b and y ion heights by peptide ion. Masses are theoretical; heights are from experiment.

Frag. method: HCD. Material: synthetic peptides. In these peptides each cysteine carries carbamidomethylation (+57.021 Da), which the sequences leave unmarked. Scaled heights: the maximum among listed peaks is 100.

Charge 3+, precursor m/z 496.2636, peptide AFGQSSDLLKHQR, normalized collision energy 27
634.839=100.0 [y11++]
542.299=17.0 [y9++]
219.113=10.0 [b2]
606.328=6.0 [y10++]
708.373=6.0 [y12++]
440.236=4.0 [y3]
498.783=3.0 [y8++]
568.331=3.0 [y4]
276.134=1.0 [b3]
303.178=1.0 [y2]
397.753=1.0 [y6++]
681.415=1.0 [y5]
1083.591=1.0 [y9]

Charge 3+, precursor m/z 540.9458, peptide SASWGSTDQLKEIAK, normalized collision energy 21
731.880=100.0 [y13++]
595.325=76.0 [y11++]
688.364=38.0 [y12++]
159.076=30.0 [b2]
246.108=9.0 [b3]
566.814=7.0 [y10++]
767.399=3.0 [y14++]
147.113=2.0 [y1]
432.188=2.0 [b4]
523.298=2.0 [y9++]

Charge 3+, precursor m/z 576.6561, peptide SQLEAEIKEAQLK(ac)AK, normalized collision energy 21
756.935=100.0 [y13++]
700.393=30.0 [y12++]
216.098=23.0 [b2]
635.872=13.0 [y11++]
329.182=5.0 [b3]
535.832=4.0 [y9++]
600.353=3.0 [y10++]
458.225=2.0 [b4]
479.290=2.0 [y8++]
550.285=2.0 [b10++]
501.340=1.0 [y4]
629.398=1.0 [y5]
829.478=1.0 [y7]

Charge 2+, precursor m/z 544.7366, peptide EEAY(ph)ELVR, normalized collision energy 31
830.381=100.0 [y6]
415.694=98.0 [y6++]
759.344=84.0 [y5]
516.314=76.0 [y4]
175.119=54.0 [y1]
274.187=46.0 [y2]
387.271=43.0 [y3]
259.092=13.0 [b2]
959.423=2.0 [y7]

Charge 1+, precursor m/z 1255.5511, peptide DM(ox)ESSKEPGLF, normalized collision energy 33
823.314=100.0 [b7]
392.112=48.8 [b3]
433.245=46.3 [y4]
263.070=42.7 [b2]
479.144=26.8 [b4]
694.271=14.6 [b6]
690.382=12.2 [y6]
566.176=11.0 [b5]
864.446=8.5 [y8]
777.414=7.3 [y7]
1090.472=6.1 [b10]
279.170=4.9 [y2]